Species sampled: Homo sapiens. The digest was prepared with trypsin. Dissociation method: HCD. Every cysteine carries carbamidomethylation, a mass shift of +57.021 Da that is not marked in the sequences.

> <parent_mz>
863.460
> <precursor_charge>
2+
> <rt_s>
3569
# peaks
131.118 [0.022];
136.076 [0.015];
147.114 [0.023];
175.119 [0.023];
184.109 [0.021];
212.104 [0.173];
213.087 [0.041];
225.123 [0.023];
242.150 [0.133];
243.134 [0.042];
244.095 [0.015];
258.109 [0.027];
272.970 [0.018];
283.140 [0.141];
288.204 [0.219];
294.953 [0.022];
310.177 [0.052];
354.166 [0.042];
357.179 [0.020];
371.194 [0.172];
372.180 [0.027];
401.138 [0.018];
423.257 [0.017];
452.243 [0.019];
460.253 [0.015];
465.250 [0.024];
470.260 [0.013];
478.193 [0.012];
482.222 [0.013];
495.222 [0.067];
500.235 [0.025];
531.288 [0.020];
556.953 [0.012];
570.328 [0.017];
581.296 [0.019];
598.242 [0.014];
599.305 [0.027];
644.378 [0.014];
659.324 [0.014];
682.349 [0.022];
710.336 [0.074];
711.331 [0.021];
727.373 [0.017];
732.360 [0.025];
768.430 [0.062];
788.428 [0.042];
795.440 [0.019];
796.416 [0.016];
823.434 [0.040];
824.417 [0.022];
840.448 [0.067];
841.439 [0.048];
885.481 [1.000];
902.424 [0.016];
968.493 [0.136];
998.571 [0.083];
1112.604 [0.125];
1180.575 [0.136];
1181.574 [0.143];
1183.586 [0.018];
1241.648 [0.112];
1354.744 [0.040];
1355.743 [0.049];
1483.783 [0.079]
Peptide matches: {"IQELENLPGSLAGDLR isolated at M+1": "very likely"}
Theoretical neutral mass: 1723.9105 Da
Matched intensity: 62%
Cleavages seen: 12 of 15
From protein: SWI/SNF-related matrix-associated actin-dependent regulator of chromatin subfamily A member 4 (SMARCA4, P51532)
Residues: 382-397
Protein's organism: Homo sapiens
Measured neutral mass: 1724.905 Da (M+1 peak)
Stretches of unproven order: I1-Q2, G9-S10, G13-D14
Interpreted peaks: y1 (175.119), y2 (288.204), y4 (460.253), y5 (531.288), y6 (644.378), y8 (788.428), y9 (885.481), y10 (998.571), y11 (1112.604), y12 (1241.648), y13 (1354.744), y14 (1483.783), b2 (242.150), b3 (371.194), b6 (727.373), b7 (840.448), b2-17 (225.123), b3-17 (354.166), b6-17 (710.336), int EL (243.134), int EN (244.095), int QE (258.109), int LEN (357.179), int ELE (372.180), int LENL (470.260), int QELE (500.235), y13 iso1 (1355.743)